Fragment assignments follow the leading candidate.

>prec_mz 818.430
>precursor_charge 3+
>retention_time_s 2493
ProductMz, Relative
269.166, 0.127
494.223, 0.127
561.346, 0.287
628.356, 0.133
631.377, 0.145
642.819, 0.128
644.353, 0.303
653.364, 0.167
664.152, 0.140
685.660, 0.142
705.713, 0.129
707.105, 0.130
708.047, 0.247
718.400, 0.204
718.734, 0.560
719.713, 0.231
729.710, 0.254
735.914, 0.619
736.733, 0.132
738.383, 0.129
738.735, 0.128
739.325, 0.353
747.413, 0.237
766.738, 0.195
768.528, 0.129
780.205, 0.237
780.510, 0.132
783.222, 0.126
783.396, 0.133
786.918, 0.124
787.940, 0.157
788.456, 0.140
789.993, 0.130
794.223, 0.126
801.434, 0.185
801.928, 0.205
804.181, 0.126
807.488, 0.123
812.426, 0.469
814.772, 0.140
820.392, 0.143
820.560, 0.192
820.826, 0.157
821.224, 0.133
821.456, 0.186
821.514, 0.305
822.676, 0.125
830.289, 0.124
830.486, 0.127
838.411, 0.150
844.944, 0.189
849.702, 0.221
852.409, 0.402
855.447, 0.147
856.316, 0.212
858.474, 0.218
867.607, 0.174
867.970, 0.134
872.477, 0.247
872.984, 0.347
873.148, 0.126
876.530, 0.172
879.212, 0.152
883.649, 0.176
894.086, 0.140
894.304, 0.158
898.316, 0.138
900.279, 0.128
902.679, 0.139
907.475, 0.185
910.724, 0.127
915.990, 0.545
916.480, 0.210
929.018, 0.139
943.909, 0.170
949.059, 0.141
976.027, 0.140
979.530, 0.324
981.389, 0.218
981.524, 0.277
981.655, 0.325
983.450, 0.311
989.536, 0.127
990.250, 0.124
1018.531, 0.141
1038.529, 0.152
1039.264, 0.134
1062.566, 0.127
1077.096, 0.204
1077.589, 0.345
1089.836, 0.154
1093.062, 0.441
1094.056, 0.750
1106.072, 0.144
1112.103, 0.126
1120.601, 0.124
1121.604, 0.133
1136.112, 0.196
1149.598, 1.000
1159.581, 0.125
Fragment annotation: {"561.346": "y11++", "735.914": "y14++", "801.434": "y15++", "979.530": "y18++", "739.325": "b7+", "852.409": "b8+", "983.450": "b9+", "1093.062": "b21++", "1149.598": "b22++", "812.426": "p-H2O+++", "494.223": "int. SYKD"}
Rank 1: SGTSYKDLMPHDLARAALSGLLH - very likely
Elemental formula: C107H173N31O33S
Theoretical neutral mass: 2452.2533 Da
Explained intensity: 22%
Backbone bonds with an ion: 7 of 22
Protein's organism: Mus musculus
Precursor neutral mass: 2452.268 Da
Residues whose order the peaks leave open: S1-Y5, K6-D7, P10-D12, L13-L21

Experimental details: The origin of the sample is Mus musculus. Conditions of this sample: material: liver; extract: endogenous peptide extract. No protease was used to prepare these peptides. The mass spectrometer used for acquisition was timsTOF HT.